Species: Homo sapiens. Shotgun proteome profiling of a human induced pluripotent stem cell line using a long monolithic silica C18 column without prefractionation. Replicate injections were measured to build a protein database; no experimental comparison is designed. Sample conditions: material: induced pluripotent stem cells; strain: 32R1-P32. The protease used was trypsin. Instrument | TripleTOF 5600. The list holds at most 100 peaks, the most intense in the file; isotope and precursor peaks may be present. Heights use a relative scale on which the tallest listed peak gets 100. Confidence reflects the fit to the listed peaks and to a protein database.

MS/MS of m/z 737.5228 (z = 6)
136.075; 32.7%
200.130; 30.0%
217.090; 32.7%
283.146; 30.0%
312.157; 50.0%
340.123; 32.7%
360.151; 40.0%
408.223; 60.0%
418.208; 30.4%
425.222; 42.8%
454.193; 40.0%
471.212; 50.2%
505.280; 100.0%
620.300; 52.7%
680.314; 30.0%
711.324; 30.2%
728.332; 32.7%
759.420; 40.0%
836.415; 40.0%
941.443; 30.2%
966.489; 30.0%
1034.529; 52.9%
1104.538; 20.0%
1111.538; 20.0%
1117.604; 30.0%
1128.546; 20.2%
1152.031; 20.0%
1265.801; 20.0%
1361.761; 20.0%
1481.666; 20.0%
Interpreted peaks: [(505.280, "y_4"), (408.223, "y_3"), (620.300, "y_5"), (471.212, "b_4"), (360.151, "int(DPF)"), (454.193, "b_4-NH3"), (136.075, "imm(Y)"), (340.123, "b_3-H2O"), (728.332, "b_6"), (418.208, "int(GFVN)")]
Proposed peptide: ENNIEQIYPVNAISFHNIHNTFATGGSDGFVNIWDPFNK
Est. probability: 60%